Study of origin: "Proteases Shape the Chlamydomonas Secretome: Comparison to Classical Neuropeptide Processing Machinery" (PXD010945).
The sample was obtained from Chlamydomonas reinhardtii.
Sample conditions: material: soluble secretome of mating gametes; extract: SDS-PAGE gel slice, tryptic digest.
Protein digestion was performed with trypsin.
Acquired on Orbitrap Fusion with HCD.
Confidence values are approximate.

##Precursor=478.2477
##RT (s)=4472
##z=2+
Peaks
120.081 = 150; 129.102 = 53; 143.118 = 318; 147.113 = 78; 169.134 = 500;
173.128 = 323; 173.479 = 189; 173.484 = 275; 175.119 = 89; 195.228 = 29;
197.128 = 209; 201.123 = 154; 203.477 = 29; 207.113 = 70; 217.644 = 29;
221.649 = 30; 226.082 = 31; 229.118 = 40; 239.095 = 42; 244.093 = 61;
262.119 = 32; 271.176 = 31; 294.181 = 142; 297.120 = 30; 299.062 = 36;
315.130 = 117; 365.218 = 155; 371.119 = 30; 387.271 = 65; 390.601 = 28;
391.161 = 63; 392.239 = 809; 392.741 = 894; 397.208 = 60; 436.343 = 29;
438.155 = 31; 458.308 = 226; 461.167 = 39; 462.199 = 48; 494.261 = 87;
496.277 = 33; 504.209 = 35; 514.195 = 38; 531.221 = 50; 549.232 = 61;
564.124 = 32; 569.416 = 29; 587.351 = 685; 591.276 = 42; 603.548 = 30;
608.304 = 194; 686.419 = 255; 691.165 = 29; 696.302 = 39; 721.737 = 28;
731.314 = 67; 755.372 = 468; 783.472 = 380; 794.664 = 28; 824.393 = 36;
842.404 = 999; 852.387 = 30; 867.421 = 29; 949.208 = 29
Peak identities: y1 +K 147.113; y2 +F 294.181; y3 +A 365.218; y4 +E 494.261; y5 +N 608.304; y6 +F 755.372; y7 +S 842.404; b2 +IS 201.123; b5 +FNE 591.276; y1-H2O 129.102; y7-H2O 824.393; a2 173.128; NEA-H2O internal 297.120; NEA internal 315.130; FNE internal 391.161; FNEA internal 462.199; immonium F 120.081
Sequence: ISFNEAFK
Estimated confidence: secure, 99%
Formula: C45H66N10O13
Calculated monoisotopic mass: 954.4811 Da
Precursor error: -0.2 ppm
Bonds covered: 7 of 7
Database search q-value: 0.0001
Residues whose order the peaks leave open: none
Probable second peptide in the scan: GIPVEAVIR, 2+, precursor 477.29. Ions: y1 175.119; y3 387.271; y4 458.308; b5 496.277; y5 587.351; y6 686.419; y7 783.472